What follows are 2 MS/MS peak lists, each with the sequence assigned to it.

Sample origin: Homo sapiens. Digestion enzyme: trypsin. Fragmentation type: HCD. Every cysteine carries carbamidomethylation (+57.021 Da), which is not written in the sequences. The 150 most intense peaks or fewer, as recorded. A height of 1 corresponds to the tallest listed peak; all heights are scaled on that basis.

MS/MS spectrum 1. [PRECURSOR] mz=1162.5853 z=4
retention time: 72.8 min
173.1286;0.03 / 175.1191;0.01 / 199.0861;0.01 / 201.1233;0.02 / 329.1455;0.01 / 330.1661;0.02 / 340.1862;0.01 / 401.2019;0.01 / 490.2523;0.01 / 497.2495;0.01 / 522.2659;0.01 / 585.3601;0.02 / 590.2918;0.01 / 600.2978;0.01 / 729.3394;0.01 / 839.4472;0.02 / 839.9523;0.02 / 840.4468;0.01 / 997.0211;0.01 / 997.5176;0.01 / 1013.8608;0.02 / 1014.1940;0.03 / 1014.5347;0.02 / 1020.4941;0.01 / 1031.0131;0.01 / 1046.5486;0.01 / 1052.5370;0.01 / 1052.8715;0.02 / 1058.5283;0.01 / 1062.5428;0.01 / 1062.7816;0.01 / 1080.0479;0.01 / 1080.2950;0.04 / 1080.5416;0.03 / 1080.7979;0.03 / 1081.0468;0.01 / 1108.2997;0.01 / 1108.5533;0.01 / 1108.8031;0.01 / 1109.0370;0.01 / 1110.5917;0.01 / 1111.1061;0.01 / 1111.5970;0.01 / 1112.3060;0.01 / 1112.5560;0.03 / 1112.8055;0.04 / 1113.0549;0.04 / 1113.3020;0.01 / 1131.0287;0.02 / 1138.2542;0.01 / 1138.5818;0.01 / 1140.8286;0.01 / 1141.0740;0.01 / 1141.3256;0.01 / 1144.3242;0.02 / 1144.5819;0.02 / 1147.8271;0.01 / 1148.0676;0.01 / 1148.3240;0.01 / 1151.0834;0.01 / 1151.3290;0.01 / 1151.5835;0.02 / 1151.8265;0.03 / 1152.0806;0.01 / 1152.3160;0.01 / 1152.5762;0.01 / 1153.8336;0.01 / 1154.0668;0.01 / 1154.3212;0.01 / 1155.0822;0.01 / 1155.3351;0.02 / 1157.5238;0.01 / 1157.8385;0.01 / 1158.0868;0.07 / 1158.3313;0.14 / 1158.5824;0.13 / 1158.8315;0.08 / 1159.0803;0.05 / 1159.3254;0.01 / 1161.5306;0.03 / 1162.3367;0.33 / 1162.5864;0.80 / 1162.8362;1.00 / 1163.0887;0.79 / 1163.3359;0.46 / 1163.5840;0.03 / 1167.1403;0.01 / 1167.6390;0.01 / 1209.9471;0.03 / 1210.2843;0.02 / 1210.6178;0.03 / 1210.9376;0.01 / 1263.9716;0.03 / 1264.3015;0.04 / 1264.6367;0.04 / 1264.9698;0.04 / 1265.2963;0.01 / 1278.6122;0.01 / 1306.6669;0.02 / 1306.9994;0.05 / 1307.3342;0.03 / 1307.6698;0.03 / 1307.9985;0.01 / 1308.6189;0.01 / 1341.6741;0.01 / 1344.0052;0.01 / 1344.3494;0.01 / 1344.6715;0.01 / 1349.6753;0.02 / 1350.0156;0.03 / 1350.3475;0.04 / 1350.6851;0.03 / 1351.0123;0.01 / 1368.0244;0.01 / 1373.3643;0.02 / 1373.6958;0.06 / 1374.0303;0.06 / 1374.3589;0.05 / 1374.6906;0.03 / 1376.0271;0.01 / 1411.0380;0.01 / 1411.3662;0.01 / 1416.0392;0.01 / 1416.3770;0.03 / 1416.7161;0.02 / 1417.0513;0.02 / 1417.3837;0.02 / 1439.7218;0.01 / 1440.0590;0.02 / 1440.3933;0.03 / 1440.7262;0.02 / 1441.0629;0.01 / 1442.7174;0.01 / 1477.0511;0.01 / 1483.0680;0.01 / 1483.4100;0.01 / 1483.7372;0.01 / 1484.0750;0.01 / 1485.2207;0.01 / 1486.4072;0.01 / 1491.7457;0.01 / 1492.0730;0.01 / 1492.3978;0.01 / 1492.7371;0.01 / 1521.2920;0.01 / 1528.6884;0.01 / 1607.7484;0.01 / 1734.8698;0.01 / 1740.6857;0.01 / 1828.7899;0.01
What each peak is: 175.1191 -> y(1) | 522.2659 -> y(4) | 490.2523 -> y(8)++ | 590.2918 -> y(10)++ | 1308.6189 -> y(11) | 839.4472 -> y(14)++ | 997.0211 -> y(17)++ | 1046.5486 -> y(18)++ | 1110.5917 -> y(19)++ | 1167.1403 -> y(20)++ | 1013.8608 -> y(25)+++ | 1263.9716 -> y(31)+++ | 1306.6669 -> y(32)+++ | 1349.6753 -> y(33)+++ | 1373.3643 -> y(34)+++ | 1416.0392 -> y(35)+++ | 1439.7218 -> y(36)+++ | 1080.0479 -> y(36)++++ | 1112.3060 -> y(37)++++ | 201.1233 -> b(2) | 330.1661 -> b(3) | 401.2019 -> b(4) | 600.2978 -> b(6) | 729.3394 -> b(7) | 1020.4941 -> b(9) | 1607.7484 -> b(14) | 1157.5238 -> b(19)++ | 1485.2207 -> b(25)++ | 173.1286 -> a(2) | 1157.8385 -> precursor-H2O++++ | 1158.0868 -> precursor-NH3++++ | 1162.3367 -> precursor++++ | 329.1455 -> internal EAQ | 839.9523 -> y(14)++ iso1 | 840.4468 -> y(14)++ iso2 | 997.5176 -> y(17)++ iso1 | 1014.1940 -> y(25)+++ iso1 | 1014.5347 -> y(25)+++ iso2 | 1080.2950 -> y(36)++++ iso1 | 1080.5416 -> y(36)++++ iso2 | 1080.7979 -> y(36)++++ iso3 | 1112.5560 -> y(37)++++ iso1 | 1112.8055 -> y(37)++++ iso2 | 1113.0549 -> y(37)++++ iso3 | 1158.3313 -> precursor-NH3++++ iso1 | 1158.5824 -> precursor-NH3++++ iso2 | 1158.8315 -> precursor-NH3++++ iso3 | 1162.5864 -> precursor++++ iso1 | 1162.8362 -> precursor++++ iso2 | 1163.0887 -> precursor++++ iso3 | 1167.6390 -> y(20)++ iso1 | 1264.3015 -> y(31)+++ iso1 | 1264.6367 -> y(31)+++ iso2 | 1264.9698 -> y(31)+++ iso3 | 1306.9994 -> y(32)+++ iso1 | 1307.3342 -> y(32)+++ iso2 | 1307.6698 -> y(32)+++ iso3 | 1350.0156 -> y(33)+++ iso1 | 1350.3475 -> y(33)+++ iso2 | 1350.6851 -> y(33)+++ iso3 | 1373.6958 -> y(34)+++ iso1 | 1374.0303 -> y(34)+++ iso2 | 1374.3589 -> y(34)+++ iso3 | 1416.3770 -> y(35)+++ iso1 | 1416.7161 -> y(35)+++ iso2 | 1417.0513 -> y(35)+++ iso3 | 1440.0590 -> y(36)+++ iso1 | 1440.3933 -> y(36)+++ iso2 | 1440.7262 -> y(36)+++ iso3
Hits: {"SLEAQAEKYSQKEDRYEEEIKVLSDKLKEAETRAEFAER isolated at M+1": "probable, 85%"}
Theoretical neutral mass: 4645.3148 Da

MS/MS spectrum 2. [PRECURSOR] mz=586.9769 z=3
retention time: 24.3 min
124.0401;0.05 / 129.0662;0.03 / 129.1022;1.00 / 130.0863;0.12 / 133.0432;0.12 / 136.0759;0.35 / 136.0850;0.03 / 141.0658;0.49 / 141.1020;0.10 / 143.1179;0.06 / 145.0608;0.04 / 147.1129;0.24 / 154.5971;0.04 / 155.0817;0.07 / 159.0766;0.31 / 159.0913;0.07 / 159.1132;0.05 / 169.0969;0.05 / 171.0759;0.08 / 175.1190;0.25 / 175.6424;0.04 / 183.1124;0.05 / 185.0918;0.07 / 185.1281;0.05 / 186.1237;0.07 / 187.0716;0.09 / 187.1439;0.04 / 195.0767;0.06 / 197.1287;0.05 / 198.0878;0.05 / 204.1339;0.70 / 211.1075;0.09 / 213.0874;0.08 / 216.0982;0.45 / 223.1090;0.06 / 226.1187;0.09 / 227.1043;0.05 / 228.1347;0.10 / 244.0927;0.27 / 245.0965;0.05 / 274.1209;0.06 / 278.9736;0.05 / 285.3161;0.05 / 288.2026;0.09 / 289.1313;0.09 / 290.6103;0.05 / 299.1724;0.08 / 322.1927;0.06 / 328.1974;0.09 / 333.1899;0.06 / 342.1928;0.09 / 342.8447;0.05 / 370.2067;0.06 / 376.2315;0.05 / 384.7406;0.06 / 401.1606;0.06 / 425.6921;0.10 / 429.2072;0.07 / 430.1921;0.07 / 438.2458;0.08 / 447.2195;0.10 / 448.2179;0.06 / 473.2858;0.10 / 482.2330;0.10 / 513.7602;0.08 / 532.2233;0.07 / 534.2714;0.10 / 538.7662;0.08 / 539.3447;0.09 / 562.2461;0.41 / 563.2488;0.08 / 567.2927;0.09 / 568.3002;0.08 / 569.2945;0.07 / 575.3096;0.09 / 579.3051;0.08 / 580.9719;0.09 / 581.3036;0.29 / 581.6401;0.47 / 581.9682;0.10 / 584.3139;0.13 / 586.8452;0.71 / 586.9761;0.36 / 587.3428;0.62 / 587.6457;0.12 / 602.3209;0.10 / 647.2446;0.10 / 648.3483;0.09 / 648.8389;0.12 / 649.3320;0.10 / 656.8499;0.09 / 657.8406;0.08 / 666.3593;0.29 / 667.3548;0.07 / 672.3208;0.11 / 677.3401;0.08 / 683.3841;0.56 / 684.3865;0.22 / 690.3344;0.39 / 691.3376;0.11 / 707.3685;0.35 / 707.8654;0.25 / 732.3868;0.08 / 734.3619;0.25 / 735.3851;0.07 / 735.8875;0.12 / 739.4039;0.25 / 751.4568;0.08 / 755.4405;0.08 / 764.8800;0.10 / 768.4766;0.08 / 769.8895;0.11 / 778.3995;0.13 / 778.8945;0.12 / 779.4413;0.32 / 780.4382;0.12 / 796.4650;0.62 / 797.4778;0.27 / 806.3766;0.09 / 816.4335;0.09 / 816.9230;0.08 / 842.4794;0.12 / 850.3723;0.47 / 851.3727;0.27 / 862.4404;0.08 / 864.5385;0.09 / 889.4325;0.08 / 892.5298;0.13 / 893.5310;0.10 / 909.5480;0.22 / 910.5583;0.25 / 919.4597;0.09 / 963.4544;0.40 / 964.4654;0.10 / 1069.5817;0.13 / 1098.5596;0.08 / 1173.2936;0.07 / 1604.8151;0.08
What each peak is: 147.1129 -> y(1) | 204.1339 -> y(2) | 447.2195 -> y(4) | 562.2461 -> y(5) | 690.3344 -> y(6) | 850.3723 -> y(7) | 425.6921 -> y(7)++ | 963.4544 -> y(8) | 482.2330 -> y(8)++ | 538.7662 -> y(9)++ | 299.1724 -> b(3) | 584.3139 -> b(5) | 683.3841 -> b(6) | 342.1928 -> b(6)++ | 796.4650 -> b(7) | 909.5480 -> b(8) | 1069.5817 -> b(9) | 656.8499 -> b(11)++ | 778.3995 -> b(13)++ | 129.1022 -> y(1)-H2O | 130.0863 -> y(1)-NH3 | 186.1237 -> y(2)-H2O | 429.2072 -> y(4)-H2O | 430.1921 -> y(4)-NH3 | 672.3208 -> y(6)-H2O | 579.3051 -> y(10)-H2O++ | 438.2458 -> b(4)-NH3 | 567.2927 -> b(5)-NH3 | 666.3593 -> b(6)-NH3 | 333.1899 -> b(6)-H2O++ | 779.4413 -> b(7)-NH3 | 892.5298 -> b(8)-NH3 | 648.3483 -> b(11)-NH3++ | 769.8895 -> b(13)-NH3++ | 768.4766 -> a(7) | 580.9719 -> precursor-H2O+++ | 581.3036 -> precursor-NH3+++ | 586.9761 -> precursor+++ | 216.0982 -> internal DQ-CO | 244.0927 -> internal DQ | 274.1209 -> internal LC | 289.1313 -> internal CK | 133.0432 -> immonium C(cam) | 245.0965 -> internal DQ iso1 | 563.2488 -> y(5) iso1 | 581.6401 -> precursor-NH3+++ iso1 | 684.3865 -> b(6) iso1 | 691.3376 -> y(6) iso1 | 778.8945 -> b(13)++ iso1 | 780.4382 -> b(7)-NH3 iso1 | 851.3727 -> y(7) iso1 | 893.5310 -> b(8)-NH3 iso1 | 910.5583 -> b(8) iso1 | 964.4654 -> y(8) iso1
Hits: {"QGIREVILCKDQDGK": "secure, 99%"}
Theoretical neutral mass: 1757.9094 Da